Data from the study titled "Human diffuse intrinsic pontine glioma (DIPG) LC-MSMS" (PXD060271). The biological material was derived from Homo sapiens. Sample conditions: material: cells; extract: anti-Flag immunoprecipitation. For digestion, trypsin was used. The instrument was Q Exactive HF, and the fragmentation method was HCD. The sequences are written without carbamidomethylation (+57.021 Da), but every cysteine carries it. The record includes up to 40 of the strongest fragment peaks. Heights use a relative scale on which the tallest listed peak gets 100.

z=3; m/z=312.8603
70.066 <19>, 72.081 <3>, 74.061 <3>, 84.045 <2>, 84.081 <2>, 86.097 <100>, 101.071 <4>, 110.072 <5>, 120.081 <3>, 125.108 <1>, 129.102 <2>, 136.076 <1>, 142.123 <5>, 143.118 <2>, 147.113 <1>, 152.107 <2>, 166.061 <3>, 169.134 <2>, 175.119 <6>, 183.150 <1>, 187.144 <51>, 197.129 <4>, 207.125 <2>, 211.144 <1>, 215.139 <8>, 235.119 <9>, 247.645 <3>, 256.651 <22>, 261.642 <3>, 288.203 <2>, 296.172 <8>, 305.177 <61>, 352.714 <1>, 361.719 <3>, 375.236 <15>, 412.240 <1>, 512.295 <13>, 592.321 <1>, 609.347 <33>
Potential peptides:
1) LTLPHSIR: 0.99
Modifications: none; Precursor mass error: +4.1 ppm; Backbone bonds with an ion: 7 of 7; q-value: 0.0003; Protein: Ribosomal L1 domain-containing protein 1 (RSL1D1, O76021); Position in protein: 82-89; Taxon: Homo sapiens; Residues whose order the peaks leave open: none
Peak assignments:
86.097  Imm-L/I
305.177  y5^2+
187.144  a2
609.347  y5
256.651  y4^2+
70.066  Imm-P
375.236  y3
512.295  y4
235.119  internal PH
215.139  b2
296.172  y5-H2O^2+
175.119  y1
110.072  Imm-H
197.129  b2-H2O
74.061  Imm-T
361.719  y6^2+
247.645  y4-H2O^2+
207.125  internal PH-CO
288.203  y2
592.321  y5-NH3
183.150  internal LP-CO
412.240  y7^2+
211.144  internal LP
352.714  y6-H2O^2+